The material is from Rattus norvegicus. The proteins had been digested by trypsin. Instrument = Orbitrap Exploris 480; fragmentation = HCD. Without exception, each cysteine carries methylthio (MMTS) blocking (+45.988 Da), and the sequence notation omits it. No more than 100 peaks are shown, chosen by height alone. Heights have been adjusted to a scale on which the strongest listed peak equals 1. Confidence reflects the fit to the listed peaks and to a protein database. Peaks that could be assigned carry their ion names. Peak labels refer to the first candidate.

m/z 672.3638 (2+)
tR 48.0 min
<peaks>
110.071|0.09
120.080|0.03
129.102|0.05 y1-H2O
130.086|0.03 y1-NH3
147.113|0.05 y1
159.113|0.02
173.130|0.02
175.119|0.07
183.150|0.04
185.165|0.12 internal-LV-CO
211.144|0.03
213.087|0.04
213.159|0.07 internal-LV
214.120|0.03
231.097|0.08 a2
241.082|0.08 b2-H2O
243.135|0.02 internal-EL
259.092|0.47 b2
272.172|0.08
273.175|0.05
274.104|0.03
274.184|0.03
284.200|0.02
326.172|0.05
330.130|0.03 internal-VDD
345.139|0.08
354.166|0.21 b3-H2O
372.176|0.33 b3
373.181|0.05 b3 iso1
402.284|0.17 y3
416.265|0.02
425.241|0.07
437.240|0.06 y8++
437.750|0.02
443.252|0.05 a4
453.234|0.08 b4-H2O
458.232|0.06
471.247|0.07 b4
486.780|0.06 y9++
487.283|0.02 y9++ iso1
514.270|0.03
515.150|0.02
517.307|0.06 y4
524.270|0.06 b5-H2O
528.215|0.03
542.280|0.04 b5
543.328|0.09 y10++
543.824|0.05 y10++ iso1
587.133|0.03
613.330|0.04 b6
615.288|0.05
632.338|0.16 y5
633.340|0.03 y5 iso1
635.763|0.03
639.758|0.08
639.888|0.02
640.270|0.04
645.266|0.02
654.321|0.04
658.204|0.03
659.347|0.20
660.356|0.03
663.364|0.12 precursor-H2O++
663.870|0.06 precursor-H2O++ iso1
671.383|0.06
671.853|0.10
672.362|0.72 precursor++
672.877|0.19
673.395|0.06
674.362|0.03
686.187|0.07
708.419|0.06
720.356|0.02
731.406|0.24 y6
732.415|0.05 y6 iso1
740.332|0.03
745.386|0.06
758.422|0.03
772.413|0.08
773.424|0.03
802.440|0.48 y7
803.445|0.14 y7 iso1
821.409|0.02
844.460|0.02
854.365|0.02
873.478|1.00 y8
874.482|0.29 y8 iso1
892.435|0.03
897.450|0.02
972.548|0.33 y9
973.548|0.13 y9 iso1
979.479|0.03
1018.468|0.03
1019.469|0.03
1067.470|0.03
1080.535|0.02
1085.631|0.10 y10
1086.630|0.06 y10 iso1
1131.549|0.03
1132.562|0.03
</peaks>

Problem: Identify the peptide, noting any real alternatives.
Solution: EELVAAVDDVRK 0.99

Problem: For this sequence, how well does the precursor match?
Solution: Against the calculated m/z of 672.3619, the error is +2.8 ppm.

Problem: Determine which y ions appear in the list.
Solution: y1, y3, y4, y5, y6, y7, y8, y9 and y10.

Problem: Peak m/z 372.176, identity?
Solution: The ion b3 gives the peak at m/z 372.176; it corresponds to the first 3 residues (EEL), charge 1+.

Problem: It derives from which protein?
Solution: Catenin alpha-1 (Ctnna1, Q5U302), residues 102 to 113; number of other genes with the same peptide: 1.